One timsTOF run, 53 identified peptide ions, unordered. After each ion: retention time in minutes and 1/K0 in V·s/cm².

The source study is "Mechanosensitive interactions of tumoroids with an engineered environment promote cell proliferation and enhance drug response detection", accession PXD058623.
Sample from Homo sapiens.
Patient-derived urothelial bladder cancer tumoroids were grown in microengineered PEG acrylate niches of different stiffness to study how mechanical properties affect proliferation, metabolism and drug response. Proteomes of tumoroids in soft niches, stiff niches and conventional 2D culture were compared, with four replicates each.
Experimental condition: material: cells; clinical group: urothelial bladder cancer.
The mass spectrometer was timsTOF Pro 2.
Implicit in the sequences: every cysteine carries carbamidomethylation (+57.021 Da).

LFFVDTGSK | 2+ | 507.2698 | 30.1 min | 0.821
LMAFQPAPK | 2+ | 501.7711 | 21.2 min | 0.823
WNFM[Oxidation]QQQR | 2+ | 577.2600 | 17.7 min | 0.839
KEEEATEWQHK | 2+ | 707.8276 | 7.3 min | 0.916
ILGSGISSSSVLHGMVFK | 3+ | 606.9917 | 33.0 min | 0.869
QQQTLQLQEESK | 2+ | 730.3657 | 13.9 min | 0.958
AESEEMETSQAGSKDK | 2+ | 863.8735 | 6.5 min | 1.108
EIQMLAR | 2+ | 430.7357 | 18.6 min | 0.765
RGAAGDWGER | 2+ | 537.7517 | 8.7 min | 0.830
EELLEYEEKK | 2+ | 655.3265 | 16.0 min | 0.929
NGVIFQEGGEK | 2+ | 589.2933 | 17.5 min | 0.849
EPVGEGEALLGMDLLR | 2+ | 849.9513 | 40.3 min | 1.030
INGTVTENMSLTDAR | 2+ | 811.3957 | 21.8 min | 1.023
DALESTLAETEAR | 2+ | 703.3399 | 26.9 min | 0.941
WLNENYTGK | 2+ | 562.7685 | 17.4 min | 0.842
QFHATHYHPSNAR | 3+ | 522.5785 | 6.6 min | 0.824
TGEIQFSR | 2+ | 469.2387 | 15.3 min | 0.769
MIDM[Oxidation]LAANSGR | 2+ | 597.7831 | 19.6 min | 0.855
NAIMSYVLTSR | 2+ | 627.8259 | 32.1 min | 0.912
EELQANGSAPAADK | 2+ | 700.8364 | 9.4 min | 0.935
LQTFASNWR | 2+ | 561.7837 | 24.8 min | 0.848
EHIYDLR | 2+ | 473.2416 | 14.4 min | 0.791
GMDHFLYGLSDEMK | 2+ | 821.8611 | 32.9 min | 1.079
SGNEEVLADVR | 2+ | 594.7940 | 18.3 min | 0.869
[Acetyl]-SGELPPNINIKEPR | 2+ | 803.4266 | 26.8 min | 1.025
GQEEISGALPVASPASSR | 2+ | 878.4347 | 23.8 min | 1.032
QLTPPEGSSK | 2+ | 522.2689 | 9.6 min | 0.801
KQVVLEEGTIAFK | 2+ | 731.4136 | 25.3 min | 0.975
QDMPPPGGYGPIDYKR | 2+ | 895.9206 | 20.5 min | 1.048
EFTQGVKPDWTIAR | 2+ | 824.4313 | 25.7 min | 1.034
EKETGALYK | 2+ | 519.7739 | 7.8 min | 0.804
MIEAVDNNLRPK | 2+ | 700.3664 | 16.3 min | 0.985
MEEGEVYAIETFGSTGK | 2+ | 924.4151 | 32.5 min | 1.158
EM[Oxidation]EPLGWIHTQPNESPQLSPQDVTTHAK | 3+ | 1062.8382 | 28.9 min | 1.098
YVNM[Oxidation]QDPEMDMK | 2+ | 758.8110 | 15.6 min | 0.971
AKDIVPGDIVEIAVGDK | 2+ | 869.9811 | 34.2 min | 1.074
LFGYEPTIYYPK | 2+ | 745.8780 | 34.3 min | 1.014
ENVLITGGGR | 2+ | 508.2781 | 16.0 min | 0.793
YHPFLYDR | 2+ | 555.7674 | 19.2 min | 0.858
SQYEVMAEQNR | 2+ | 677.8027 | 14.0 min | 0.930
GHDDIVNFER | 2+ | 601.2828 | 17.5 min | 0.862
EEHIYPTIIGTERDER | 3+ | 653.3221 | 20.5 min | 0.905
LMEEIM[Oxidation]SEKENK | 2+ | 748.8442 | 11.7 min | 0.973
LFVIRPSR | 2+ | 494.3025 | 18.9 min | 0.833
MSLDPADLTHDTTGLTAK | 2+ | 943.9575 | 30.5 min | 1.115
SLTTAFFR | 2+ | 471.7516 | 30.7 min | 0.765
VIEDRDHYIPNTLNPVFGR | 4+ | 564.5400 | 28.9 min | 0.873
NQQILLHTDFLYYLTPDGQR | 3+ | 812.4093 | 39.6 min | 0.976
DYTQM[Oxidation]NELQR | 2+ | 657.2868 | 12.3 min | 0.910
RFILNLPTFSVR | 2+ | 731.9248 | 36.8 min | 0.992
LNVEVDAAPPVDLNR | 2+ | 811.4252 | 29.7 min | 1.009
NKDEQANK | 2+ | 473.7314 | 7.2 min | 0.777
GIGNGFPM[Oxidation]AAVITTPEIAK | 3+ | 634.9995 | 30.6 min | 0.866